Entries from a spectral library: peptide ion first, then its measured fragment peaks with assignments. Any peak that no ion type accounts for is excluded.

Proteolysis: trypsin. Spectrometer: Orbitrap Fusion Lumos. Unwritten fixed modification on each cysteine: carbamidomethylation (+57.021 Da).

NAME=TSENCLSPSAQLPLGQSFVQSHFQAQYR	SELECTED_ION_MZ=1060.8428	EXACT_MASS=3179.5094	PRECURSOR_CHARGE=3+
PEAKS
101.0708,3 [Q immonium]  110.0707,2 [H immonium]
133.0427,2 [C(cam) immonium]  136.0753,3 [Y immonium]
167.0814,2 [SP-H2O internal]  171.0766,4 [b2-H2O]
175.1181,10 [y1]  183.1493,6 [LP-CO internal]
185.0911,7 [SP internal]  189.0865,4 [b2]
199.0710,3 [SE-H2O internal]  200.1021,4 [AQ internal]
211.1441,5 [LP internal]  217.0818,4 [SE internal]
226.0826,4 [EN-H2O internal]  238.1180,6 [PSA-H2O internal]
242.1478,4 [QL internal]  244.0914,5 [EN internal]
246.1277,3 [CL-CO internal]  256.1287,5 [PSA internal]
268.1656,3 [PLG internal]  274.1230,3 [CL internal]
275.0806,9 [NC internal]  300.1198,7 [b3-H2O]
331.1244,3 [SEN internal]  338.1829,5 [y2]
361.1520,3 [CLS internal]  384.1869,33 [PSAQ internal]
396.2256,7 [PLGQ internal]  414.1625,4 [b4-H2O]
432.1728,6 [b4]  466.2425,6 [y3]
475.2342,3 [y7++]  483.2601,3 [PLGQS internal]
497.2684,14 [PSAQL internal]  537.2776,12 [y4]
592.2081,6 [b5]  665.3380,8 [y5]
812.3984,22 [y6]  841.9066,7 [y14++]
949.4744,13 [y7]  994.5016,5 [y17-H2O++]
1036.4916,27 [y8]  1164.5415,31 [y9]
1263.6130,16 [y10]  1410.6907,11 [y11]
1497.7345,8 [y12]  1498.7269,19 [b14]
1682.8284,4 [y14]  1683.8119,7 [b16]
1875.9294,9 [y16-NH3]  1892.9352,100 [y16]
2389.2070,14 [y21]
Confidence in the match: almost certain

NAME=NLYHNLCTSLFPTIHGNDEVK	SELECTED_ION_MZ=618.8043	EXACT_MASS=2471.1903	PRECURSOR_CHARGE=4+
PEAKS
110.0712,6 [H immonium]  120.0807,17 [F immonium]
129.1020,4 [y1-H2O]  130.0861,4 [y1-NH3]
133.0429,8 [C(cam) immonium]  136.0756,2 [Y immonium]
147.1127,7 [y1]  171.1126,2 [PT-CO internal]
173.1282,5 [SL-CO internal]  181.0969,3 [PT-H2O internal]
183.1126,4 [SL-H2O internal]  199.1074,3 [PT internal]
200.1391,25 [a2]  201.1228,3 [SL internal]
228.1340,5 [b2]  246.1808,9 [y2]
251.1504,2 [IH internal]  252.1090,2 [HN internal]
284.1602,7 [TSL-H2O internal]  301.1290,8 [YH internal]
302.1701,3 [TSL internal]  357.2122,2 [y3-H2O]
375.2234,2 [y3]  415.1729,5 [YHN internal]
449.2495,3 [PTIH internal]  500.2610,3 [a4]
528.2558,9 [b4]  604.2908,2 [y5]
625.2718,4 [b5-NH3]  642.2969,10 [b5]
661.3146,20 [y6]  727.3892,2 [a6]
738.3557,6 [b6-NH3]  755.3815,16 [b6]
780.3582,3 [y7-H2O]  798.3729,35 [y7]
898.3928,1 [b7-NH3]  911.4553,12 [y8]
915.4161,4 [b7]  994.4858,4 [y9-H2O]
999.4384,2 [b8-NH3]  1012.5013,13 [y9]
1085.4799,5 [b9-H2O]  1091.5457,5 [y10-H2O]
1103.4906,2 [b9]  1109.5566,100 [y10]
1238.6172,5 [y11-H2O]  1256.6254,33 [y11]
1369.7065,4 [y12]  1456.7479,5 [y13]
Confidence in the match: almost certain

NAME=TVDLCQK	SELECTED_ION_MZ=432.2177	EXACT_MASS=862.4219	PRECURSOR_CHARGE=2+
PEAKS
101.0708,12 [Q immonium]  129.1020,13 [y1-H2O]
130.0859,4 [y1-NH3]  133.0428,23 [C(cam) immonium]
147.1126,9 [y1]  173.1282,100 [a2]
183.1126,1 [b2-H2O]  201.1229,16 [b2]
229.1180,6 [DL internal]  257.1611,5 [y2-H2O]
258.1443,11 [y2-NH3]  274.1227,4 [LC internal]
275.1700,9 [y2]  289.0962,8 [CQ internal]
298.1407,3 [b3-H2O]  316.1494,4 [b3]
389.1466,6 [DLC internal]  417.1917,2 [y3-H2O]
418.1785,3 [y3-NH3]  435.2054,8 [y3]
531.2556,6 [y4-NH3]  548.2842,11 [y4]
646.2865,3 [y5-NH3]  663.3114,46 [y5]
762.3760,3 [y6]
Confidence in the match: almost certain